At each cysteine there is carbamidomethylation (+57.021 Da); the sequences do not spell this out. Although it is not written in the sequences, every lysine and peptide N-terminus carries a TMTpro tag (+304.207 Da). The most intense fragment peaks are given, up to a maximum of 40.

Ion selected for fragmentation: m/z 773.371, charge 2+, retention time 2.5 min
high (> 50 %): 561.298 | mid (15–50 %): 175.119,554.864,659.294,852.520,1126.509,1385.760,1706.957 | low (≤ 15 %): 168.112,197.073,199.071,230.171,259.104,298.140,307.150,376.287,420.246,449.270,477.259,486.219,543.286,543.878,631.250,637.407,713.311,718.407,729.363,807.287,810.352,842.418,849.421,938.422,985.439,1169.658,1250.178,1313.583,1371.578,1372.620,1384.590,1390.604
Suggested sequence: DYSEADGLSER
Estimated probability: 90%
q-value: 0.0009
From protein: Band 4.1-like protein 1 (EPB41L1, Q9H4G0)
Location: 67-77
Precursor neutral mass: 1544.727 Da
Residues whose order the peaks leave open: Y2-D6, G7-E10
Matched peaks:
175.119  y1
420.246  b1
543.286  y5-H2O
561.298  y5
659.294  y6-NH3
729.363  y7-H2O
985.439  b6
1126.509  y10

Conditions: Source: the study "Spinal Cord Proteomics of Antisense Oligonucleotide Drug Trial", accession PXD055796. The biological material was derived from Homo sapiens. Cleavage enzyme: trypsin. Instrument: Orbitrap Astral, HCD.